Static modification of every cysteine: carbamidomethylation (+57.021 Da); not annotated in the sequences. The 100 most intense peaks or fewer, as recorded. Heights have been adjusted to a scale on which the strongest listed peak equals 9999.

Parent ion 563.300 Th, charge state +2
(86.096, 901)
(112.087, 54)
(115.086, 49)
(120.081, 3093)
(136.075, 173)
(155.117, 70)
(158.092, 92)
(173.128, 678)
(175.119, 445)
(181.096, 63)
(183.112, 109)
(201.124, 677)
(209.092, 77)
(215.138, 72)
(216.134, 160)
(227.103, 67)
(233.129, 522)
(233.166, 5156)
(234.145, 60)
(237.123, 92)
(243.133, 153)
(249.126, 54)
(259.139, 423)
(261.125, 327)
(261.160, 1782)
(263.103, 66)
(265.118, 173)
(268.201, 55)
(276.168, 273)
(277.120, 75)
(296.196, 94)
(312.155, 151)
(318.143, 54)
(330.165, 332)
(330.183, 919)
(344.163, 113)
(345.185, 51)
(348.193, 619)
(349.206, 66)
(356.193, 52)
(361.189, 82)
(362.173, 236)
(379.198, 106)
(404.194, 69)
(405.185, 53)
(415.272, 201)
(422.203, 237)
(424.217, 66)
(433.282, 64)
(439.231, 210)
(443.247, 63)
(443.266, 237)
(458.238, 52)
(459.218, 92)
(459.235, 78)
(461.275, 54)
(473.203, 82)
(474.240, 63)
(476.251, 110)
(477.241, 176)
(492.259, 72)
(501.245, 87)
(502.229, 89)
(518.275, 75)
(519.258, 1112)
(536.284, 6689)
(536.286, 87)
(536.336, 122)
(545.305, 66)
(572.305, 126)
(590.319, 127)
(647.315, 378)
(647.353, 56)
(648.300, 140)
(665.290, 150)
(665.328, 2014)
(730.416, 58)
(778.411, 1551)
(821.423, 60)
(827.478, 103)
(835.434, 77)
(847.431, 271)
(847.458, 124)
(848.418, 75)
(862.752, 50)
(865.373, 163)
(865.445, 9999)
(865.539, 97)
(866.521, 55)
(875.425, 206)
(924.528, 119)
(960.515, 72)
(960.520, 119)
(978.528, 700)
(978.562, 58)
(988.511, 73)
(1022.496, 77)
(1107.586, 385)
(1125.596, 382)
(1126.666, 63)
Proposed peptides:
1. FLSLEPYTR (50%)
2. FLSIEPYTR (50%)
Fragment annotation under the best match: immonium L/I = 86.096 | immonium R-NH3 = 112.087 | immonium F = 120.081 | immonium Y = 136.075 | y1-NH3 = 158.092 | internal LS-CO = 173.128 | y1 = 175.119 | internal LS-H2O = 183.112 | internal LS = 201.124 | internal EP-H2O = 209.092 | internal LE-CO = 215.138 | internal EP = 227.103 | internal PY-CO = 233.129 | a2 = 233.166 | internal YT-CO = 237.123 | internal LE = 243.133 | y2-NH3 = 259.139 | internal PY = 261.125 | b2 = 261.160 | internal YT = 265.118 | y2 = 276.168 | internal SLE-H2O = 312.155 | internal SLE = 330.165 | b3-H2O = 330.183 | internal PYT-H2O = 344.163 | b3 = 348.193 | internal PYT = 362.173 | y3-NH3 = 422.203 | y7-H2O²⁺ = 424.217 | a4 = 433.282 | y3 = 439.231 | internal LSLE = 443.247 | b4-H2O = 443.266 | b4 = 461.275 | y4-H2O = 518.275 | y4-NH3 = 519.258 | y4 = 536.284 | b5-H2O = 572.305 | b5 = 590.319 | y5-H2O = 647.315 | y5-NH3 = 648.300 | y5 = 665.328 | y6 = 778.411 | y7-H2O = 847.431 | y7-NH3 = 848.418 | y7 = 865.445 | y8-H2O = 960.520 | y8 = 978.528 | precursor = 1125.596

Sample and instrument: The sample comes from Schistosoma haematobium. First in-depth proteomic characterisation of Schistosoma haematobium extracts that interact with the host: adult excretory/secretory products, adult tegument, egg excretory/secretory products and soluble egg antigens. Adult ES, tegument and egg ES were fractionated by OFFGEL electrophoresis into 24 fractions per replicate, while soluble egg antigen samples were digested in solution; numbers of replicates differ between extracts. Experimental condition: run type: fraction series; strain: Egyptian strain; extract: OFFGEL fraction, trypsin digest; fraction: 10. Enzyme used for proteolysis: trypsin. MS/MS acquired on TripleTOF 5600.